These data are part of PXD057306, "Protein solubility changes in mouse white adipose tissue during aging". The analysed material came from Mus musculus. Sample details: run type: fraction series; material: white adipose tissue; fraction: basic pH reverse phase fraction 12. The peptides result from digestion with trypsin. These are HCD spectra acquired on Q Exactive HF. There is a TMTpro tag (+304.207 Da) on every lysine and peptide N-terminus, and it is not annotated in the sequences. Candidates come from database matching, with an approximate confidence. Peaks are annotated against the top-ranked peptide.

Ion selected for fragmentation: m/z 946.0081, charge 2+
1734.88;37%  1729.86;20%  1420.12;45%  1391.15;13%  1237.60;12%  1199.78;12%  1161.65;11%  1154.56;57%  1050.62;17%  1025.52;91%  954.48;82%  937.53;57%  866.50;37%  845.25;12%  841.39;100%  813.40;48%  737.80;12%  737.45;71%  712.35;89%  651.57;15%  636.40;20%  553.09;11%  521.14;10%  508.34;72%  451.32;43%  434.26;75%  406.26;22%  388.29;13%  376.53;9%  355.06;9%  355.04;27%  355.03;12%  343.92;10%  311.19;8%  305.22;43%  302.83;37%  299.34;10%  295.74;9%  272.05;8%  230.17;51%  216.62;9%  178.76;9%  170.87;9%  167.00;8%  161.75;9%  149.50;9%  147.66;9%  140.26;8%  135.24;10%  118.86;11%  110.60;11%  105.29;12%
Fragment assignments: 451.32 y1+ +K | 508.34 y2+ +G | 636.40 y3+ +Q | 737.45 y4+ +T | 866.50 y5+ +E | 937.53 y6+ +A | 1050.62 y7+ +L | 434.26 b1+ +E | 712.35 b3+ +YD | 841.39 b4+ +E | 954.48 b5+ +L | 1025.52 b6+ +A | 1154.56 b7+ +E | 1161.65 y8-H2O+ | 1237.60 b8-H2O+ | 406.26 a1+ | 813.40 a4+ | 305.22 tag ion
Peptide candidates:
1) EYDELAETQGK (99%)
Formula: C70[13C]14H133N15[15N]4O29; Calculated monoisotopic mass: 1889.9868 Da; Precursor error: +7.9 ppm; Explained intensity: 65%; Bonds covered: 9 of 10; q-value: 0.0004; Source protein: Lysine-specific histone demethylase 1A (Kdm1a, Q6ZQ88); Taxon: Mus musculus; Precursor neutral mass: 1890.002 Da; Order not shown by the fragments: Y2-D3